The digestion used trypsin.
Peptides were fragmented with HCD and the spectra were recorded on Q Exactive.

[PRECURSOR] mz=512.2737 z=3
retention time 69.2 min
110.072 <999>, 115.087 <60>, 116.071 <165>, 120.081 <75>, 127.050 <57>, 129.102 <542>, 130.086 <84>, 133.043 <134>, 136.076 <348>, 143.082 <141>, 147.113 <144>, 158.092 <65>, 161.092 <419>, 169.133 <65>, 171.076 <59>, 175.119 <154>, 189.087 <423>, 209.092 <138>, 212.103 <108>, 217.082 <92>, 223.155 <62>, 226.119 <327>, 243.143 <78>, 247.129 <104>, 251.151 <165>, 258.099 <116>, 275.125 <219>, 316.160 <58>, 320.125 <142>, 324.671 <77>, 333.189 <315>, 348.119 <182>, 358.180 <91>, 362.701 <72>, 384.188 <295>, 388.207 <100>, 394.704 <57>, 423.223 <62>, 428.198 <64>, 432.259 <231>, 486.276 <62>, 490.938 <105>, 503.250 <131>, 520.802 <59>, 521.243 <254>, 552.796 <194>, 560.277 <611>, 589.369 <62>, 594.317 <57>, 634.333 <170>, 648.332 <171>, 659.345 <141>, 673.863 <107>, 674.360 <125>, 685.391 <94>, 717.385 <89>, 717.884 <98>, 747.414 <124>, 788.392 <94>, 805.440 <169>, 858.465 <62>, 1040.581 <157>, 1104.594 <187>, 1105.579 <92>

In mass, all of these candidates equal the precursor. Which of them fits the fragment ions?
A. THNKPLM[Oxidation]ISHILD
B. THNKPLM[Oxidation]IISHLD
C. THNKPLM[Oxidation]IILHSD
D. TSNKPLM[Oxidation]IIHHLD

(D)
Compare the matched b and y ions: 2 for A, 3 for B, 1 for C and 12 for D.

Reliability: confident
Fragment matches: {"110.072": "Imm-H", "189.087": "b2", "161.092": "a2", "384.188": "y3", "521.243": "y4", "552.796": "y9^2", "1104.594": "y9", "634.333": "y5", "674.360": "y11^2 isotope", "747.414": "y6", "673.863": "y11^2", "490.938": "prec-CH4SO^3", "247.129": "y2", "388.207": "IHH internal", "717.884": "y12^2 isotope", "788.392": "b7", "358.180": "PLM[Oxidation] internal", "717.385": "y12^2", "486.276": "KPLM[Oxidation] internal", "171.076": "b2-H2O", "520.802": "y9-CH4SO^2", "394.704": "b7^2"}